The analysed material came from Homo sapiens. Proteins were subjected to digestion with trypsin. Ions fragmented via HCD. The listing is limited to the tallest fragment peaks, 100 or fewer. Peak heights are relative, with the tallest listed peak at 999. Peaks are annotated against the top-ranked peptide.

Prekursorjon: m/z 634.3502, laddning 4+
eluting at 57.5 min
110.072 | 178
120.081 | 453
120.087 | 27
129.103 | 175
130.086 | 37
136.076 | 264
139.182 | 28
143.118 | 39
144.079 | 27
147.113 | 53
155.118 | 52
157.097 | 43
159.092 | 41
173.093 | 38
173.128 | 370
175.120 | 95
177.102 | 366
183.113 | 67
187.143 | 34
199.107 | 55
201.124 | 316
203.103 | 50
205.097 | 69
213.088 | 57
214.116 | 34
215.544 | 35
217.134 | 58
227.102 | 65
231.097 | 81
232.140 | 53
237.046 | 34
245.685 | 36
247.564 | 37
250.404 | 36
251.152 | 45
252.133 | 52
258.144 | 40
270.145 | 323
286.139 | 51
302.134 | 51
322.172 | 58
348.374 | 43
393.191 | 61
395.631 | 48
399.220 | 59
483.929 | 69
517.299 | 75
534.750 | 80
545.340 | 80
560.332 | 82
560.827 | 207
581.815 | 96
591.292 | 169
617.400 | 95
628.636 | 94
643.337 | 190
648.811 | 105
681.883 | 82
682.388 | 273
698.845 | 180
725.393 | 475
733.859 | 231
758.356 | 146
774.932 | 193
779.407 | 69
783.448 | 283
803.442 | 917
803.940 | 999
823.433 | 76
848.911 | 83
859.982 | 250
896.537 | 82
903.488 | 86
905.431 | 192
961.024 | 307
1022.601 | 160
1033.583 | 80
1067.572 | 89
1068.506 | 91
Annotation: 175.120 -> y1 +R; 232.140 -> y2 +G; 545.340 -> y5 +SLL; 682.388 -> y6 +H; 783.448 -> y7 +T; 896.537 -> y8 +I; 1033.583 -> y9 +H; 517.299 -> y9^2; 581.815 -> y10^2 +E; 681.883 -> y12^2 +SL; 725.393 -> y13^2 +S; 483.929 -> y13^3; 774.932 -> y14^2 +V; 803.442 -> y15^2 +G; 859.982 -> y16^2 +L; 903.488 -> y17^2 +S; 961.024 -> y18^2 +N[Deamidated]; 1067.572 -> y21^2 +GGV; 201.124 -> b2 +LS; 183.113 -> b2-18; 270.145 -> b3-18; 173.128 -> a2; 129.103 -> int. GV-28; 157.097 -> int. GV; 251.152 -> int. HI; 258.144 -> int. SLG; 302.134 -> int. VN[Deamidated]S; 110.072 -> H immonium; 803.940 -> y15^2 M+1
Rank 1: LSSLGGVN[Deamidated]SLGVSSLEHITHSLLGR
Confidence: 0.65
Could also be: LSSLGGVNSLGVSSLEHITHSLLGR via the M+1 peak, probability 0.30
Protein: Peroxisomal ATPase PEX1 (PEX1, O43933)
Location: 553-577